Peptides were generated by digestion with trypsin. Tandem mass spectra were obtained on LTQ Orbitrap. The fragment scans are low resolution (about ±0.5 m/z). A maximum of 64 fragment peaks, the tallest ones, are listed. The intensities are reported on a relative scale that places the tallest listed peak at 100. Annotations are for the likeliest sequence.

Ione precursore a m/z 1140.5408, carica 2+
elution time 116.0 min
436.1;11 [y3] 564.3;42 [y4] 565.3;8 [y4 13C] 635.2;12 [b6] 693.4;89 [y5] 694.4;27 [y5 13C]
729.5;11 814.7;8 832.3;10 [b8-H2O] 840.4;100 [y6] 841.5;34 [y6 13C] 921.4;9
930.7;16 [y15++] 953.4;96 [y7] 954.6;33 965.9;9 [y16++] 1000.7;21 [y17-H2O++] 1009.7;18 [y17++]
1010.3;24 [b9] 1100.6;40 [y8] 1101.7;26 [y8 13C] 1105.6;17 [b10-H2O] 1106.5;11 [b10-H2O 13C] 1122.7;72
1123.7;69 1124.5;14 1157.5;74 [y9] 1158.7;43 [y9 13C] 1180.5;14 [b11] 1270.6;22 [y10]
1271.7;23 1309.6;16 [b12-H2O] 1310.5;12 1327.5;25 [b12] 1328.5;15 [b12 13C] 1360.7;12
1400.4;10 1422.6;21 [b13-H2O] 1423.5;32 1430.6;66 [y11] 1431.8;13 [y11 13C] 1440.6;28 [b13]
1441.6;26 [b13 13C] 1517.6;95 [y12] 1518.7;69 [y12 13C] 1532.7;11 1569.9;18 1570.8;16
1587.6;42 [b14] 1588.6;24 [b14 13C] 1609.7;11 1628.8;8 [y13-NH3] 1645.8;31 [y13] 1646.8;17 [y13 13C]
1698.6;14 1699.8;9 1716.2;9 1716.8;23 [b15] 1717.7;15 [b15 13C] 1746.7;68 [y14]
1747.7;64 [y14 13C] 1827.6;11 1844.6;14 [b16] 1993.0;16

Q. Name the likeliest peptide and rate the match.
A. FDSAITQSC[Carbamidomethyl]LGFLFEQFNR
Certainty: 0.99

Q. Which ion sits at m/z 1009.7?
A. The peak at m/z 1009.7 is assigned to y17++, which represents the last 17 residues (SAITQSCLGFLFEQFNR), charge 2+.

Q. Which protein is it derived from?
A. Putative carboxymethylenebutenolidase (YDL086W, Q07505), residues 235 to 253.